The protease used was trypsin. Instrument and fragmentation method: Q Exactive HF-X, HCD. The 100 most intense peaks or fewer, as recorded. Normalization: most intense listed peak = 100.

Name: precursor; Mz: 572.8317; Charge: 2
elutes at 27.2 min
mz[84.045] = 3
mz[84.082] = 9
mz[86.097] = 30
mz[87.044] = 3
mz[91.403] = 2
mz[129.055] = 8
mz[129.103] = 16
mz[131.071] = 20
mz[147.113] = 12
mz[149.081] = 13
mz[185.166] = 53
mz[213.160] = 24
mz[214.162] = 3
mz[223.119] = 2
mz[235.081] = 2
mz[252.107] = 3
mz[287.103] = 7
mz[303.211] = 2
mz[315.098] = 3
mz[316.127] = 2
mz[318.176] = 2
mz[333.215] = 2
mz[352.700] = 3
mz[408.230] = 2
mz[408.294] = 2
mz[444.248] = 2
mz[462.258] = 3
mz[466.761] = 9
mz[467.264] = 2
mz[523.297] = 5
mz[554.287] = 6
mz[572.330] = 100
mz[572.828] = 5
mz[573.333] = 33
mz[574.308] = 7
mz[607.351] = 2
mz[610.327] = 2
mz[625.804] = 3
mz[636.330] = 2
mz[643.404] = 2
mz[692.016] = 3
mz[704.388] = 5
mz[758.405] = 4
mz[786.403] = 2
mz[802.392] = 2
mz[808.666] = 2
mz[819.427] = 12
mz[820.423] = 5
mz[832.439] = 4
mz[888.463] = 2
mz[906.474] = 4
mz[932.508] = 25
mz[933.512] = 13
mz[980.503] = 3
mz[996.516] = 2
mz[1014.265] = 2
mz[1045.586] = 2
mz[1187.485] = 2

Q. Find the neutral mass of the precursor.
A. M = (m/z − 1.00728) × 2 = 1143.649 Da.

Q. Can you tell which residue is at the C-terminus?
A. K (lysine).

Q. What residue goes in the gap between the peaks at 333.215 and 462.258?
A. Difference 129.043, in line with glutamate (E) (residue mass 129.043).

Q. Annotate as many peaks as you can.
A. 147.113 y1, 333.215 y3, 462.258 y4, 704.388 y6, 352.700 y6²⁺, 819.427 y7, 932.508 y8, 466.761 y8²⁺, 1045.586 y9, 523.297 y9²⁺, 213.160 b2, 129.103 y1-H2O, 444.248 y4-H2O, 802.392 y7-NH3, 185.166 a2, 84.045 imm E-H2O, 84.082 imm K-NH3, 86.097 imm L/I, 214.162 b2 iso1, 467.264 y8²⁺ iso1, 820.423 y7 iso1, 933.512 y8 iso1

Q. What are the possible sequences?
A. VIIDNKESVK
ID confidence: firm
Other possibilities: none

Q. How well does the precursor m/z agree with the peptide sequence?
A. Since the calculated m/z is 572.8322, the error works out to -1.0 ppm.